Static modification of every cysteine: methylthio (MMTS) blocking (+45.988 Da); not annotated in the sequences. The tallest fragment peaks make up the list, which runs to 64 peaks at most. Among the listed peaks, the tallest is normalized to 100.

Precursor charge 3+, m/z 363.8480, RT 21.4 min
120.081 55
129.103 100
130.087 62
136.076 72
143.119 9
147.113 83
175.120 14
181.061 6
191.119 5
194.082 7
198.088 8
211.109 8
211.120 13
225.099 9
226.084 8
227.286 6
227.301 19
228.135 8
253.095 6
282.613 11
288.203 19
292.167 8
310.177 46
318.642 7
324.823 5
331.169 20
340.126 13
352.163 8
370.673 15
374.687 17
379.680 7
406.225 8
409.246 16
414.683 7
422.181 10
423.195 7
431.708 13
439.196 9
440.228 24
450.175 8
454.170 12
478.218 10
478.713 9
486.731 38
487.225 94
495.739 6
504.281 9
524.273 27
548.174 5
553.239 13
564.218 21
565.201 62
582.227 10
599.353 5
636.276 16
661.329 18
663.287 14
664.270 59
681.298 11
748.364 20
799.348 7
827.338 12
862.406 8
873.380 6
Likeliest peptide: VQNSHDVYK, 0.99
Mods: none
Calculated monoisotopic mass: 1088.5251 Da
Error: -2.7 ppm
Share of listed intensity explained: 64%
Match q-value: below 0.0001
Source protein: Serine/threonine-protein kinase VIK (VIK, Q9XI87)
Residues: 314-322
Neutral mass: 1088.522 Da
Annotation:
129.103  y1-H2O
130.087  y1-NH3
136.076  Imm-Y
147.113  y1
211.109  b2-NH3
225.099  int SH
228.135  b2
253.095  int HD
292.167  y2-H2O
310.177  y2
331.169  y5^2+
340.126  int SHD
352.163  int HDV
374.687  y6^2+
409.246  y3
423.195  y7-NH3^2+
431.708  y7^2+
439.196  int SHDV
454.170  int NSHD
486.731  y8-H2O^2+
487.225  y8-NH3^2+
495.739  y8^2+
524.273  y4
661.329  y5
663.287  b6-H2O
664.270  b6-NH3
681.298  b6
748.364  y6
862.406  y7

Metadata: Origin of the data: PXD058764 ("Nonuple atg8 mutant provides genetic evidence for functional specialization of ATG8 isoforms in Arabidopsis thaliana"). In terms of species, the sample is from Arabidopsis thaliana. Sample details: strain: Col-0; material: seedlings, 7-day-old; extract: streptavidin pull-down of biotinylated proteins, on-bead trypsin digest. The proteins had been digested by trypsin. Acquisition details: instrument Orbitrap Exploris 480, fragmentation HCD.